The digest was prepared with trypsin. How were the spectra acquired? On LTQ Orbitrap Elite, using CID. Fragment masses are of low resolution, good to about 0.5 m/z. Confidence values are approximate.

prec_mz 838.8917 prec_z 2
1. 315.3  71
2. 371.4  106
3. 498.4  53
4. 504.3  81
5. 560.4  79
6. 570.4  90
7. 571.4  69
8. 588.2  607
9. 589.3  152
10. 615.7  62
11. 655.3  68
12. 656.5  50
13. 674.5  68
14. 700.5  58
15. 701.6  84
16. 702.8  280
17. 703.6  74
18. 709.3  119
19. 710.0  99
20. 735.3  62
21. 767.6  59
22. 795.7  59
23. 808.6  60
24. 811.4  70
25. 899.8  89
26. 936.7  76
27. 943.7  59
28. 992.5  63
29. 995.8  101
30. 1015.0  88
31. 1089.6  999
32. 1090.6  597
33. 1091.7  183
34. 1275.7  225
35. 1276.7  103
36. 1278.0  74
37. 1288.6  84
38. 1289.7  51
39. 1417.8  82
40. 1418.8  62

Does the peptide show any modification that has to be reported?
Yes, this peptide has carbamidomethylation on C10.

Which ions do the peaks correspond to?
{"504.3": "y4", "992.5": "y9", "1089.6": "y10", "1275.7": "y12", "702.8": "y13++", "795.7": "y15++", "588.2": "b6", "1288.6": "b13", "1417.8": "b14", "709.3": "b14++", "371.4": "y3-H2O", "570.4": "b6-H2O", "811.4": "b9-H2O", "560.4": "a6", "589.3": "b6 isotope", "1090.6": "y10 isotope", "1276.7": "y12 isotope", "1289.7": "b13 isotope", "1418.8": "b14 isotope"}

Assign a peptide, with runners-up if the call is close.
SGEKGEPGSC[Carbamidomethyl]ALDEIK (very strong)

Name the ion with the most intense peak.
mz=1089.6; ion=y10; description=the last 10 residues (PGSCALDEIK), charge 1+

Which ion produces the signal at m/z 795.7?
The peak at m/z 795.7 comes from y15++, that is, the last 15 residues (GEKGEPGSCALDEIK), charge 2+.

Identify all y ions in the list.
y4, y9, y10, y12, y13 and y15.